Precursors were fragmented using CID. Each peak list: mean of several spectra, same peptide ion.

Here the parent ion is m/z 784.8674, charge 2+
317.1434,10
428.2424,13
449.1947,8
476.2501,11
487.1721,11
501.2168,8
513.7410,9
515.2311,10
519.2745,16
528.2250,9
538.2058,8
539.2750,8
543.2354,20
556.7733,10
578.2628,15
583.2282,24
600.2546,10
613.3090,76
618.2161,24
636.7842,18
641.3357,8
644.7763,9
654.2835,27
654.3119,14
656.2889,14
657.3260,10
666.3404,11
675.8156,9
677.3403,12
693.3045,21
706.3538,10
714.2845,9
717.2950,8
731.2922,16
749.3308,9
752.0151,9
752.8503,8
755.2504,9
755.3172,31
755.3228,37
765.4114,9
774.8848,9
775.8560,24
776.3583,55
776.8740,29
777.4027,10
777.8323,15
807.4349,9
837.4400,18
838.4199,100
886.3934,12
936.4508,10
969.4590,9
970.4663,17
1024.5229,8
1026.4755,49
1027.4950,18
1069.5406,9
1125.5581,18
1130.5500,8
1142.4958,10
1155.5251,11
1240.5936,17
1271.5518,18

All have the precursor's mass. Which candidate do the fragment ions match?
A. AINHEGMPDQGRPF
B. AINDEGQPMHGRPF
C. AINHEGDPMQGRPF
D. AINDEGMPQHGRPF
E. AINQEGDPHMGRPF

AINDEGMPQHGRPF, listed as D.

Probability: 99%
Marked peaks:
476.25: y4
613.31: y5
838.42: y7
969.46: y8
1026.48: y9
513.74: y9(2+)
1155.53: y10
578.26: y10(2+)
749.33: y13(2+)
543.24: b5
600.25: b6
731.29: b7
583.23: b6-17
644.78: b12-18(2+)
693.30: b13-18(2+)
515.23: a5
775.86: prec-18(2+)
1027.50: y9+i